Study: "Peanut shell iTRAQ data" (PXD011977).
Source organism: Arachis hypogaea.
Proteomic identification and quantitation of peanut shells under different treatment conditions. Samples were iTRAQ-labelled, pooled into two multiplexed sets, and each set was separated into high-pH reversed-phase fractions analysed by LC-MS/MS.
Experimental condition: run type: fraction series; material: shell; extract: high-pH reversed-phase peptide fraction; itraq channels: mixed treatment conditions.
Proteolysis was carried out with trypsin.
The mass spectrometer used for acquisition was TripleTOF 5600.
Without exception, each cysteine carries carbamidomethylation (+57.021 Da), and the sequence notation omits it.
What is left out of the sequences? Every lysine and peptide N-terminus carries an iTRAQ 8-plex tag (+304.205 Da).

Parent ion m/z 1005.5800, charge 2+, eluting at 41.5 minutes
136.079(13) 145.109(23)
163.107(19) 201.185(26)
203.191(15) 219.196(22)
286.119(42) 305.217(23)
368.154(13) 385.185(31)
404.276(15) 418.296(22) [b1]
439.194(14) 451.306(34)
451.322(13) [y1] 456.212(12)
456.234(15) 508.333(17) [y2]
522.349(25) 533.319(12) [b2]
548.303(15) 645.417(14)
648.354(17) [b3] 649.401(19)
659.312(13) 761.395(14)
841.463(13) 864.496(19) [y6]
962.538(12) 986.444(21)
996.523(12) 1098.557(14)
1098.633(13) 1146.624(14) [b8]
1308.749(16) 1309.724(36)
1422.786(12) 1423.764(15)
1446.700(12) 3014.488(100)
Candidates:
1. LDDIASQVGDAIGK	90%
Mods: only the fixed ones; Formula: C73[13C]14H148N22[15N]2O29; Error: +9.9 ppm; Neutral mass: 2009.145 Da; Order not fixed by the main ion series: I4-V8, G9-I12